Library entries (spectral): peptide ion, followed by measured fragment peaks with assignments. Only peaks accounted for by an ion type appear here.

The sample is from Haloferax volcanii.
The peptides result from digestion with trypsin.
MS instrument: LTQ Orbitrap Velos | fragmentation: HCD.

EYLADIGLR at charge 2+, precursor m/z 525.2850
102.055|6 a1
112.087|2 R-NH3 immonium
136.076|58 Y immonium
143.118|6 internal IG-CO
157.134|7 internal LA-CO
158.092|12 y1-NH3
159.076|1 internal AD-CO
171.113|5 internal IG
175.119|32 y1
185.128|5 internal LA
187.071|2 internal AD
201.124|8 internal DI-CO
229.118|2 internal DI
249.160|6 internal YL-CO
265.119|100 a2
271.177|8 y2-NH3
275.103|9 b2-H2O
277.155|2 internal YL
284.197|1 internal IGL
286.140|6 internal DIG
288.204|3 y2
293.113|17 b2
300.156|15 internal LAD
328.198|18 y3-NH3
345.225|24 y3
357.177|7 internal ADIG
388.187|9 b3-H2O
440.299|1 y4-H2O
441.282|9 y4-NH3
458.309|100 y4
555.322|1 y5-H2O
556.309|5 y5-NH3
573.336|48 y5
626.360|2 y6-H2O
627.350|2 y6-NH3
644.373|84 y6
740.432|1 y7-NH3
757.458|56 y7
920.522|4 y8
Est. probability: 0.99